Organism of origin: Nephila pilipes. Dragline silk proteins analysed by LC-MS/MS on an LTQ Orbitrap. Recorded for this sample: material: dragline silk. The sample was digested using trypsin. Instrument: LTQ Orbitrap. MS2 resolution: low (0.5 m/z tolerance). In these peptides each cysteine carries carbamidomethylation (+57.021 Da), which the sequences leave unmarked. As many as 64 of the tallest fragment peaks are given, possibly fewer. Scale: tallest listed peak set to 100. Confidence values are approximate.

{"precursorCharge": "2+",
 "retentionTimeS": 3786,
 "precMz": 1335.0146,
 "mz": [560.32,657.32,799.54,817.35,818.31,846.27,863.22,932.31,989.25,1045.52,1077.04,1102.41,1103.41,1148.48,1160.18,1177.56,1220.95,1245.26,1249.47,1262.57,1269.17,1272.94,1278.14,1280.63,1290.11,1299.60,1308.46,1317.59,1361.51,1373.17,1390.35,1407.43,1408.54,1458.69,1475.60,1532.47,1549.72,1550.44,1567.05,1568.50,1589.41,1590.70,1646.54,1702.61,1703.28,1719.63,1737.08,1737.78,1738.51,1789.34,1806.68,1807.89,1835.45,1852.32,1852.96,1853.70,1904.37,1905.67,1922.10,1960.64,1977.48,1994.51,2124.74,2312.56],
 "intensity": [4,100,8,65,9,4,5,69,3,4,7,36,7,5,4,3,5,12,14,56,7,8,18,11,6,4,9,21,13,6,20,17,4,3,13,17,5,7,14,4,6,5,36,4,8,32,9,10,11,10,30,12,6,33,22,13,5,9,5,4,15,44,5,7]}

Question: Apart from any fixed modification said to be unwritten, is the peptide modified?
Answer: Negative.

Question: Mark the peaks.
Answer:
| m/z | ion |
|---|---|
| 657.32 | y5 |
| 932.31 | y7 |
| 817.35 | y6 |
| 1262.57 | y10 |
| 1994.51 | b19-H2O |
| 1102.41 | y9 |
| 1646.54 | y15 |
| 1719.63 | b17-H2O |
| 1806.68 | y16 |
| 1390.35 | b14-NH3 |
| 1278.14 | y23++ |
| 1532.47 | y13 |
| 1407.43 | b14 |
| 1249.47 | y22++ |
| 1475.60 | y12 |
| 1361.51 | y11 |
| 1245.26 | y10-NH3 |
| 1737.78 | b17 |
| 1308.46 | b13 |
| 1905.67 | y17 |
| 818.31 | y6 isotope |
| 1550.44 | b15-NH3 |
| 1269.17 | y23-H2O++ |
| 1077.04 | y19++ |
| 1103.41 | y9 isotope |
| 1835.45 | b18-NH3 |
| 1220.95 | y21++ |
| 863.22 | b8 |
| 560.32 | y4 |
| 1408.54 | b14 isotope |
| 846.27 | b8-NH3 |
| 1045.52 | y8 |
| 1458.69 | y12-NH3 |

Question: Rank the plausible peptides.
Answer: NGGQCSCVCGGGNVCGIDCPPQCR - high, 99%

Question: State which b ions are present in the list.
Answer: b8, b13, b14 and b17.

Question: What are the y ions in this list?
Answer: y4, y5, y6, y7, y8, y9, y10, y11, y12, y13, y15, y16, y17, y19, y21, y22 and y23.

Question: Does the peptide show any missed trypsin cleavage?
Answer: No site was missed.

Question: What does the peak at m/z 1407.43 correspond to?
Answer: The signal at m/z 1407.43 is annotated b14: the first 14 residues (NGGQCSCVCGGGNV), charge 1+.